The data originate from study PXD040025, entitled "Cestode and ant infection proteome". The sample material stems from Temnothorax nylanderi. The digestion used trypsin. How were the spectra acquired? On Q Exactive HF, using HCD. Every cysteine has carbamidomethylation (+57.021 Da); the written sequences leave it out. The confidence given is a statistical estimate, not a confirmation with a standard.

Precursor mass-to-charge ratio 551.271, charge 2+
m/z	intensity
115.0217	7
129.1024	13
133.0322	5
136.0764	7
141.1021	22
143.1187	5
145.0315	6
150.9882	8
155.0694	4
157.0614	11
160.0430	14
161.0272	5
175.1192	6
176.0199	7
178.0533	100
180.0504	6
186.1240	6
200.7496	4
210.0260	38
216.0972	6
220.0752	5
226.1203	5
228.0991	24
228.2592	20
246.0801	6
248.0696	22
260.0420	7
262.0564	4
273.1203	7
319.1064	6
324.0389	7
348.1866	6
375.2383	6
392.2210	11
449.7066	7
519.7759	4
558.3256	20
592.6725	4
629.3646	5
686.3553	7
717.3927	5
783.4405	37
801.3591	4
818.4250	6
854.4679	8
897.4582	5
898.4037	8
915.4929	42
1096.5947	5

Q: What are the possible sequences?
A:
1. SCAPGAPLNSK: 98%

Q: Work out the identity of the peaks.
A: y3 at 348.1866; y5 at 558.3256; y6 at 629.3646; y8 at 783.4405; y8^2+ at 392.2210; y9 at 854.4679; b2 at 248.0696; b3 at 319.1064; y1-18 at 129.1024; a2 at 220.0752; int APG at 226.1203